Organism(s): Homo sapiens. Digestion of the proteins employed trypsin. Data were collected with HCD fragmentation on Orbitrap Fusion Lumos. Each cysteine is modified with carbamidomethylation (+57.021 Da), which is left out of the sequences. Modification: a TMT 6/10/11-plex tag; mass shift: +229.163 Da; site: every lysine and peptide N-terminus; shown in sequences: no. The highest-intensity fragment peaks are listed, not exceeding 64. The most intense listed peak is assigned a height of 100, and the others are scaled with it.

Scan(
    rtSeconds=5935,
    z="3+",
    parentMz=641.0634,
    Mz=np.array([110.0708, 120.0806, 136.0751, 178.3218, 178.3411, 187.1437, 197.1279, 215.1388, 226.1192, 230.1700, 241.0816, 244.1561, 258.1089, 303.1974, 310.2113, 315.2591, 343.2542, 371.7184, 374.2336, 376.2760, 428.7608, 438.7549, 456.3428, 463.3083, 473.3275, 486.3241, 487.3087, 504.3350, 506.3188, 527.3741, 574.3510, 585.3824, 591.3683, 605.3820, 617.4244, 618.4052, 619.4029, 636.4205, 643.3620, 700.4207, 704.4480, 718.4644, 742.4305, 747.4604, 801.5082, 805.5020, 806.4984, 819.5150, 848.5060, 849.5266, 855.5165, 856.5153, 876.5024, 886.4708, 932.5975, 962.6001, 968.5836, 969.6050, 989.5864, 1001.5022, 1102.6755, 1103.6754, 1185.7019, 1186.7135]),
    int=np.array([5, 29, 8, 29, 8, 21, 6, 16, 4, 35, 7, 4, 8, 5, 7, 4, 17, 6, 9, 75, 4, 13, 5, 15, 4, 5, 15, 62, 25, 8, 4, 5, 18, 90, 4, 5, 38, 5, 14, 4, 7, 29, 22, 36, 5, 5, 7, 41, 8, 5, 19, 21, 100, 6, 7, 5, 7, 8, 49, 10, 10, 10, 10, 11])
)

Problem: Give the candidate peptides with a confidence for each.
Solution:
- LYLQELITITQK | 99%

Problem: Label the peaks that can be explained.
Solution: 136.0751 [Y immonium] | 187.1437 [int. IT-CO] | 197.1279 [int. IT-H2O] | 215.1388 [int. IT] | 230.1700 [tag ion] | 244.1561 [y2-NH3(2+)] | 258.1089 [int. QE] | 303.1974 [y3(2+)] | 315.2591 [a1] | 343.2542 [b1] | 376.2760 [y1] | 486.3241 [y2-H2O] | 487.3087 [y2-NH3] | 504.3350 [y2] | 506.3188 [b2] | 605.3820 [y3] | 619.4029 [b3] | 718.4644 [y4] | 747.4604 [b4] | 801.5082 [y5-H2O] | 819.5150 [y5] | 848.5060 [a5] | 876.5024 [b5] | 932.5975 [y6] | 989.5864 [b6] | 1102.6755 [b7] | 1103.6754 [b7 isotope] | 1185.7019 [b8-H2O] | 1186.7135 [b8-H2O isotope]
Another precursor seems to contribute: GNLEVLLFTIQSK (3+, m/z 640.72): 463.3083 [y2] | 591.3683 [y3] | 643.3620 [b4] | 704.4480 [y4] | 742.4305 [b5] | 805.5020 [y5] | 855.5165 [b6]